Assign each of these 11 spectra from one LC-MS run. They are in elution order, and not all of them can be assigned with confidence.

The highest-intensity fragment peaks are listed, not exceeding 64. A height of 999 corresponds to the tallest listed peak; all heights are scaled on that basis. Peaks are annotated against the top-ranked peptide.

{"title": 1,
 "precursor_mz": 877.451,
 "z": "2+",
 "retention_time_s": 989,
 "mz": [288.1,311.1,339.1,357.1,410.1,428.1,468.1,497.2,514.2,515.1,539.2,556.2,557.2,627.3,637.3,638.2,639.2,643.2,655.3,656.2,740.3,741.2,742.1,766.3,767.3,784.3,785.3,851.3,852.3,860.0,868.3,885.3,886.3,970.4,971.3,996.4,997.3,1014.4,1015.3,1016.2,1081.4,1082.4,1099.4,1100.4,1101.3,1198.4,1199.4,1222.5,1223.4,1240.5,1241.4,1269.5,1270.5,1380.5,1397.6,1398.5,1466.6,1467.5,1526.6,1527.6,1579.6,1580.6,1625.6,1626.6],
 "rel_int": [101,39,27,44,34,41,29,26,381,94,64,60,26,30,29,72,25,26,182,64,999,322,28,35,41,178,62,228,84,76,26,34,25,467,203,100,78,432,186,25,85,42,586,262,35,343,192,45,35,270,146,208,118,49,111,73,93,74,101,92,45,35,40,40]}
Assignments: none made
Match: unknown

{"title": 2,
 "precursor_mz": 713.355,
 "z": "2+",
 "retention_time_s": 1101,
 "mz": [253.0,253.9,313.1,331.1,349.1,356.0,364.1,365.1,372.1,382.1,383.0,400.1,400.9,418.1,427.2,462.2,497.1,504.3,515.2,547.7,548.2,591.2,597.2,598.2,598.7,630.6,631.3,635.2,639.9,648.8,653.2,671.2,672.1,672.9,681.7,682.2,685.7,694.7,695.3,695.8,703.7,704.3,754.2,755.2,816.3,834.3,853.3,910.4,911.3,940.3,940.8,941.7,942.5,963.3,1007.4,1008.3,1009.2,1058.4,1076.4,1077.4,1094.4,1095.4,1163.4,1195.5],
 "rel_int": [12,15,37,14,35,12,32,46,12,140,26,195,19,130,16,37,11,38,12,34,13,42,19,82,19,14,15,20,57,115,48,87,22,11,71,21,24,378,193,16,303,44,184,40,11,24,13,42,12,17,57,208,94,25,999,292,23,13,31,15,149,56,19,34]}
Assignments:
349.1 → y3 +SSR
462.2 → y4 +L
591.2 → y5 +E
754.2 → y6 +Y
910.4 → y8 +GV
1007.4 → y9 +P
504.3 → y9(2+)
1094.4 → y10 +S
547.7 → y10(2+)
1195.5 → y11 +T
598.2 → y11(2+)
648.8 → y12(2+) +T
418.1 → b5
671.2 → b8 +PGV
834.3 → b9 +Y
963.3 → b10 +E
1163.4 → b12 +LS
313.1 → b4-H2O
400.1 → b5-H2O
653.2 → b8-H2O
703.7 → p-H2O(2+)
400.9 → b5-H2O M+1
672.1 → b8 M+1
755.2 → y6 M+1
911.3 → y8 M+1
1008.3 → y9 M+1
1095.4 → y10 M+1
Match: GATTSPGVYELSSR as its M+1 isotope
Probability: 0.90
Alternative assignments: ECGKAFSTSSPLAK (0.05)
Another sequence also explains some of the peaks.
Mods: none
Calculated mass: 1423.6943 Da
Order not fixed by the main ion series: G1-A2, G7-V8, S13-R14

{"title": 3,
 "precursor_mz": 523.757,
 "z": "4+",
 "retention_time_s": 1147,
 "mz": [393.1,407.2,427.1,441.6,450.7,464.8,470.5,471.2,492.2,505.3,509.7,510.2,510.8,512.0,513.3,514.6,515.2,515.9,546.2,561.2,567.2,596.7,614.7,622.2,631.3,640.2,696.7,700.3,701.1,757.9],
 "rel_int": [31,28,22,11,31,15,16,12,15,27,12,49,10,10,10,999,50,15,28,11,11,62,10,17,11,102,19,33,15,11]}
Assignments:
393.1 → y3 +CDR
546.2 → y9(2+)
596.7 → y10(2+) +T
700.3 → b7
407.2 → b8(2+) +I
450.7 → b9(2+) +S
640.2 → y11(2+) or b18(3+)
701.1 → b7 M+1
Match: KGNVATEISTERDLGQCDR
Probability: 0.90
Alternative assignments: -
Mods: none
Calculated mass: 2091.0015 Da
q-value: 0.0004
Order not fixed by the main ion series: K1-E7, E11-Q16, C17-R19

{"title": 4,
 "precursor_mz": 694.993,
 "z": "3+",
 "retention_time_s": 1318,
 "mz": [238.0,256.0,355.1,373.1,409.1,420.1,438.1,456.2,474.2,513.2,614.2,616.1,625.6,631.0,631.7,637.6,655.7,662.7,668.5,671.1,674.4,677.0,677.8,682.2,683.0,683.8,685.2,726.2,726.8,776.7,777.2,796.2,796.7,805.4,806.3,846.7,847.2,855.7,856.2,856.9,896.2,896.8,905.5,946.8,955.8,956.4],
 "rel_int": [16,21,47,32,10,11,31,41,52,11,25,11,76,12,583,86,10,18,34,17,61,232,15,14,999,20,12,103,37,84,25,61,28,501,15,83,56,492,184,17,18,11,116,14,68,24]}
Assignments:
726.2 → y12(2+)
776.7 → y13(2+) +T
805.4 → y14(2+) +G
855.7 → y15(2+) +T
905.5 → y16(2+) +V
955.8 → y17(2+) +T
373.1 → b4
474.2 → b5 +T
846.7 → y15-H2O(2+)
256.0 → b3-H2O
355.1 → b4-H2O
456.2 → b5-H2O
614.2 → b7-H2O
Match: ATTVTGTPCQEWAAQEPHR
Probability: 0.90
Alternative assignments: -
Mods: none
Calculated mass: 2081.9589 Da
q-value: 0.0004
Order not fixed by the main ion series: A1-T2, P8-R19

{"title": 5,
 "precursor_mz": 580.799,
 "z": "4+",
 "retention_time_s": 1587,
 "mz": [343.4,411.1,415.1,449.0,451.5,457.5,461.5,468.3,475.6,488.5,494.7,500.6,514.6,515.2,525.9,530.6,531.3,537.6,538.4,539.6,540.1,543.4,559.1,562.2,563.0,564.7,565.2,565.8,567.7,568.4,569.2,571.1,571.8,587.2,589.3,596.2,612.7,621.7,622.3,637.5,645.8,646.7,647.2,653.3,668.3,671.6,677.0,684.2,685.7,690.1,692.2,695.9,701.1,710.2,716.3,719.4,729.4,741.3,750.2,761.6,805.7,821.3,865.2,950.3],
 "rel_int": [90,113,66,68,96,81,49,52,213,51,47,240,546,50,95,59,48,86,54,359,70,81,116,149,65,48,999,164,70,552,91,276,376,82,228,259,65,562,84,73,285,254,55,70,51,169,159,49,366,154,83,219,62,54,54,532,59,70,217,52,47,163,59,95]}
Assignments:
565.2 → y10(2+)
621.7 → y11(2+) +L
685.7 → y12(2+) +Q
692.2 → b6
821.3 → b7 +E
950.3 → b8 +E
539.6 → b9(2+) +Q
596.2 → b10(2+) +L
562.2 → b5-NH3
Match: AYKSELEEQLTPVAEETRAR
Probability: 0.99
Alternative assignments: -
Mods: none
Calculated mass: 2319.1707 Da
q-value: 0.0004
Order not fixed by the main ion series: A1-L6, T11-R20

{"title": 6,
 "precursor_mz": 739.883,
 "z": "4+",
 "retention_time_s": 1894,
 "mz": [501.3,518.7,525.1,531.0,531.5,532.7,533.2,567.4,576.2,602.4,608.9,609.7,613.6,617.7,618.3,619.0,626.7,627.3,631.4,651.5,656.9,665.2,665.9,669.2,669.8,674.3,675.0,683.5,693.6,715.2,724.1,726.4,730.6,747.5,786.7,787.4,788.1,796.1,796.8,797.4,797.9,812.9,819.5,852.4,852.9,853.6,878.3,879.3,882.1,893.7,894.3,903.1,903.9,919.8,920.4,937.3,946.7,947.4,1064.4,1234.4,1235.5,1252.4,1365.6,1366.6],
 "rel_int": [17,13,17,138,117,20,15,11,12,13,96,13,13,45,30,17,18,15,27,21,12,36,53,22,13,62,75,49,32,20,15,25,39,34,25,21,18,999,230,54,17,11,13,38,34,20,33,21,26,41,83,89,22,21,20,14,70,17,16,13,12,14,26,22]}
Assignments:
1365.6 → y12
683.5 → y12(2+)
903.1 → b17(2+)
894.3 → b17-H2O(2+)
531.0 → y14-H2O(3+) or y14-NH3(3+)
1366.6 → y12 M+1
Match: LGIHPSDSEGELNIELTESYVDLGIKK
Probability: 0.90
Alternative assignments: YLDKTEQWSTLPPETKDHAVDLIQK as its M+1 isotope (0.05)
Another sequence also explains some of the peaks.
Mods: none
Calculated mass: 2955.5077 Da
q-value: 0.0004
Order not fixed by the main ion series: L1-E15, L16-T17, E18-K27

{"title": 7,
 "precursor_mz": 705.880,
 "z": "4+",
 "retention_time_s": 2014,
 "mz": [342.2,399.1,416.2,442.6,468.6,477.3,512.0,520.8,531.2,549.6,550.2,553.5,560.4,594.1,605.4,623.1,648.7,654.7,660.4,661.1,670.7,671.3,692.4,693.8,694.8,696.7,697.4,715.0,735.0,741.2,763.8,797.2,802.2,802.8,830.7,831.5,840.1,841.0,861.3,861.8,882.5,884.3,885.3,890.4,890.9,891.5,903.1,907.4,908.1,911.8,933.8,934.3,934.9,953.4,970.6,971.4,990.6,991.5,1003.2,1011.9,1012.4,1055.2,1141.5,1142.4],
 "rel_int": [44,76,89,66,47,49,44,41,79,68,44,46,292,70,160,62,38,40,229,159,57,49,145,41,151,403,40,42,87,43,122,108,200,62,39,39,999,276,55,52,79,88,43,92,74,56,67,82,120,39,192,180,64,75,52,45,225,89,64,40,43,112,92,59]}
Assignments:
735.0 → y14(2+)
934.3 → b16(2+)
661.1 → b17(3+) +L
907.4 → b7-NH3
605.4 → a5
Match: DFIEKYQGSQRSPPFSLATALPVLR
Probability: 0.45
Alternative assignments: -

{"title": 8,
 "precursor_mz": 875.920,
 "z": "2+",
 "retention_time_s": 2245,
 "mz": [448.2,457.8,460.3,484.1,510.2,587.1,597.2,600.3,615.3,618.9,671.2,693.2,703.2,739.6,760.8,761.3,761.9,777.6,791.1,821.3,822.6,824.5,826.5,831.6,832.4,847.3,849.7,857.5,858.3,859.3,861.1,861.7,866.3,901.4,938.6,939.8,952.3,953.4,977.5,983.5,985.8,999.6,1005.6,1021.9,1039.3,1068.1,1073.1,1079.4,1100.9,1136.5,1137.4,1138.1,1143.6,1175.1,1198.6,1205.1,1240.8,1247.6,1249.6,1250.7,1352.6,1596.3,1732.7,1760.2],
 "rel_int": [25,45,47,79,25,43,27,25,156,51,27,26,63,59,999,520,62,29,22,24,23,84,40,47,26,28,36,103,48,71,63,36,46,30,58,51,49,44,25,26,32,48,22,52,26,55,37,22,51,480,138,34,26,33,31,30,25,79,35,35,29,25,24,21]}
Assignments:
952.3 → y8
1039.3 → y9 +S
1136.5 → y10 +P
1249.6 → y11 +L
1352.6 → y12 +C
760.8 → y14(2+) +PA
826.5 → y15(2+) +M
615.3 → b6
484.1 → b5-H2O
597.2 → b6-H2O
587.1 → a6
1137.4 → y10 M+1
Match: VMPACLPSPDYMVTAR
Probability: 0.90
Alternative assignments: -
Mods: none
Calculated mass: 1749.8252 Da
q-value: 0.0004
Order not fixed by the main ion series: P3-A4, P9-R16

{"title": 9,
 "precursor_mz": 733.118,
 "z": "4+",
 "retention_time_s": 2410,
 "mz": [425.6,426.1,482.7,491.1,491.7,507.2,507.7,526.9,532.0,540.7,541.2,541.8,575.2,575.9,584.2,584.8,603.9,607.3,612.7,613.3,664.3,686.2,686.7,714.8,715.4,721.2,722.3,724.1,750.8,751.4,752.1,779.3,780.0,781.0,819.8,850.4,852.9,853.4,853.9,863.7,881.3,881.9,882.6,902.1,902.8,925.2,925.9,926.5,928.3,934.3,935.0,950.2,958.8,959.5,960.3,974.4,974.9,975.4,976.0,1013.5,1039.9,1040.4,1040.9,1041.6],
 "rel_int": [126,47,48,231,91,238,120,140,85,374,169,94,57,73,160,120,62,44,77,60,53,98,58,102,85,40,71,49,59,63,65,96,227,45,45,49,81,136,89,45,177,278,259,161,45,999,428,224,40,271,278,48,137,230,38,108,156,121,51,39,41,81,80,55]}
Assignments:
607.3 → y5
722.3 → y6 +D
1013.5 → y8 +YK
779.3 → y13(2+)
853.4 → y14(2+) +F
881.9 → y15(2+) +G
925.2 → y16(2+) +S
974.9 → y17(2+) +V
934.3 → y25(3+)
664.3 → b6
540.7 → b10(2+)
584.2 → b11(2+) +S
686.2 → b13(2+) +GF
714.8 → b14(2+) +G
958.8 → b18(2+)
425.6 → b8(2+) or y7(2+)
1040.4 → y18(2+) or b19(2+)
Match: KPDVSHGEMVSGFGPIYNYKDTIVFK as its M+1 isotope
Probability: 0.90
Alternative assignments: -
Mods: none
Calculated mass: 2927.4528 Da
Order not fixed by the main ion series: P2-H6, G7-M9, P15-N18, Y19-K20, T22-K26

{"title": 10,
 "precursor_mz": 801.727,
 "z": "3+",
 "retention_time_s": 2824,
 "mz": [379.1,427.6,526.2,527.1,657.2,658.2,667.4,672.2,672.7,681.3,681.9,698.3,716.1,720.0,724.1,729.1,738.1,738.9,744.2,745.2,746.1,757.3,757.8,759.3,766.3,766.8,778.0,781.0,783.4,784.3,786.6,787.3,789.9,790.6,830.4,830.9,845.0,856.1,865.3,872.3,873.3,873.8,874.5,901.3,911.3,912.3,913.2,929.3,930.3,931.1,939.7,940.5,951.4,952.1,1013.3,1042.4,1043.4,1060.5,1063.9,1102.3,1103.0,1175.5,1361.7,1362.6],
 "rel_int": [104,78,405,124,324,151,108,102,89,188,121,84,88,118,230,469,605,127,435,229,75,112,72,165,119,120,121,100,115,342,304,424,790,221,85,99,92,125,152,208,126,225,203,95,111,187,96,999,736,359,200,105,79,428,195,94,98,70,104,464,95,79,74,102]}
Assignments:
379.1 → y3 +TCR
526.2 → y4 +F
657.2 → y5 +M
744.2 → y6 +S
872.3 → y7 +Q
929.3 → y8 +G
1042.4 → y9 +L
716.1 → y12(2+) +SDW
901.3 → y15(2+) +IKE
951.4 → y16(2+) +T
1102.3 → y19(2+) +STL
1060.5 → b10
1175.5 → b11 +D
1361.7 → b12 +W
681.3 → b12(2+)
738.1 → b13(2+) +L
766.8 → b14(2+) +G
830.9 → b15(2+) +Q
873.8 → b16(2+) +S
939.7 → b17(2+) +M
1063.9 → b19(2+) +FT
911.3 → y8-H2O
912.3 → y8-NH3
698.3 → b7-H2O
527.1 → y4 M+1
658.2 → y5 M+1
745.2 → y6 M+1
873.3 → y7 M+1
913.2 → y8-NH3 M+1
930.3 → y8 M+1
Match: VTSTLTIKESDWLGQSMFTCR
Probability: 0.99
Alternative assignments: -
Mods: none
Calculated mass: 2402.1610 Da
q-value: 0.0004
Order not fixed by the main ion series: V1-T2, S3-L5, I7-E9, C20-R21

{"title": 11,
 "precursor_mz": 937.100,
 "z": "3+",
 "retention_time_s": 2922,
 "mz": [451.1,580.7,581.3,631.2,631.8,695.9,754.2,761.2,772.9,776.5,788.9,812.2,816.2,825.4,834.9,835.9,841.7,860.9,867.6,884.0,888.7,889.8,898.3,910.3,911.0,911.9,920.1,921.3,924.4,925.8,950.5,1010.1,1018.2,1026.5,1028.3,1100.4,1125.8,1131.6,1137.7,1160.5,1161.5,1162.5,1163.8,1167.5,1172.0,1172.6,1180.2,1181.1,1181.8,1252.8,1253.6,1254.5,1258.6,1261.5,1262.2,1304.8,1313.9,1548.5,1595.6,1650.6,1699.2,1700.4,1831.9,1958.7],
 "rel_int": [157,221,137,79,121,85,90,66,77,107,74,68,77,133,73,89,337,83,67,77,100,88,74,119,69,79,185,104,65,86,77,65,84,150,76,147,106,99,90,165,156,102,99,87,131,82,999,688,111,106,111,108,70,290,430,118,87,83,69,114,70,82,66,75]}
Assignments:
1160.5 → y11
580.7 → y11(2+)
631.8 → y12(2+) +T
695.9 → y13(2+) +E
788.9 → y14(2+) +W
1131.6 → y20(2+)
1180.2 → y21(2+) +P
841.7 → y22(3+) +Y
451.1 → b3 +TWY
776.5 → b6 +PEV
1548.5 → b12
825.4 → b13(2+) +T
1018.2 → b17(2+)
816.2 → b13-H2O(2+)
1252.8 → b21(2+) or y22-H2O(2+)
1261.5 → y12 or y22(2+)
Match: TWYPEVPKCEWETPEGCEQVLTGK
Probability: 0.90
Alternative assignments: -
Mods: none
Calculated mass: 2808.2775 Da
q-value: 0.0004
Order not fixed by the main ion series: T1-W2, E5-V6, P7-E10, P14-C17, E18-K24

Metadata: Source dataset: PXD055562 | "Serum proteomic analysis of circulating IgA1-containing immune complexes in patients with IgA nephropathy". Taxon: Homo sapiens. The enzyme used for digestion was trypsin. The instrument used was LTQ Orbitrap Velos. Low-resolution MS/MS; allow 0.5 m/z on fragment masses.